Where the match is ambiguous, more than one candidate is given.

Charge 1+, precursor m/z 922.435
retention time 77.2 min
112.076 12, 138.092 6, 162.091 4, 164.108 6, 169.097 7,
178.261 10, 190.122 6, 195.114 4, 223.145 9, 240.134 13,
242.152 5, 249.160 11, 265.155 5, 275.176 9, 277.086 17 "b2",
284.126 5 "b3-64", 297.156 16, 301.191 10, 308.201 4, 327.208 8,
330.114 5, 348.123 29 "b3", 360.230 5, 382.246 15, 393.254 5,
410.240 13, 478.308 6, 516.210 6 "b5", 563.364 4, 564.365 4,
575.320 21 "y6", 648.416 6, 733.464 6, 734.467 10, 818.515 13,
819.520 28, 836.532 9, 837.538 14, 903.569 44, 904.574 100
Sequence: M[+15.9949]EAPAAGLF, fairly confident, 90%
Chemical formula: C41H63N9O13S | Matched intensity: 15% | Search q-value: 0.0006 | Measured neutral mass: 921.428 Da | Stretches of unproven order: M1-E2, P4-A5, A6-F9

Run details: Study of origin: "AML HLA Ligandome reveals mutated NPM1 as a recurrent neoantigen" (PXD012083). The biological source of the sample is Homo sapiens. The sample: clinical group: acute myeloid leukemia; extract: HLA-bound peptides (immunoprecipitation). The samples were not digested with a protease. How were the ions fragmented? By HCD.